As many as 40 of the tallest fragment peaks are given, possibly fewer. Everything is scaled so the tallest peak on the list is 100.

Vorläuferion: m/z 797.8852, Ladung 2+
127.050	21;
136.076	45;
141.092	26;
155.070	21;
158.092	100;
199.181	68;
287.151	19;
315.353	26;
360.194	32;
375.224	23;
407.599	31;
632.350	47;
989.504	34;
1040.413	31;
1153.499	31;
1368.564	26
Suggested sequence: LISQLMDC[Carbamidomethyl]C[Carbamidomethyl]VDIK (prob. 90%)
Modifications: carbamidomethylation on C8 and carbamidomethylation on C9
Elemental formula: C66H115N17O22S3
Theoretical neutral mass: 1593.7565 Da
Precursor error: -0.4 ppm
Explained intensity: 26%
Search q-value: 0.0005
Protein's organism: Homo sapiens
Observed mass: 1593.756 Da
Stretches of unproven order: L1-Q4, M6-V10, D11-K13
Peak annotations:
a2 199.181
y3 375.224
y8 1040.413
y9 1153.499

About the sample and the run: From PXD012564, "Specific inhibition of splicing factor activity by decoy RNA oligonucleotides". Sample source (organism): Homo sapiens. Experimental condition: strain: HEK293; material: nuclear extract; extract: biotinylated RNA oligonucleotide pull-down. The digesting enzyme was trypsin. Spectrometer: Q Exactive. Fragment m/z values are singly charged equivalents where a charge could be assigned, and as recorded otherwise.